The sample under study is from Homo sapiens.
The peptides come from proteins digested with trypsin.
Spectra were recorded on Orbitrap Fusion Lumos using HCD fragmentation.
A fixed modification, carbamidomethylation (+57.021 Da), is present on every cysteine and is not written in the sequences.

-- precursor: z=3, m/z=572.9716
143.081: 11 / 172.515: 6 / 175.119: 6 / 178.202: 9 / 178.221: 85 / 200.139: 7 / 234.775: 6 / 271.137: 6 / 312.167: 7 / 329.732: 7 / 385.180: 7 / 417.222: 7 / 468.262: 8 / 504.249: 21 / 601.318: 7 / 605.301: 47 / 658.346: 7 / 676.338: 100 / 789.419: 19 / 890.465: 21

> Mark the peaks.
676.338 -> y6, 605.301 -> y5, 890.465 -> y8, 504.249 -> y4, 789.419 -> y7, 143.081 -> b2, 658.346 -> y11-NH3++, 601.318 -> y10-H2O++, 417.222 -> y3, 385.180 -> b4, 271.137 -> b3, 175.119 -> y1

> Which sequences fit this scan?
1. AAQNISK(gg)TIATSQNR	confident

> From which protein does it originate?
Prohibitin-2 (PHB2, Q99623), residues 256 to 270.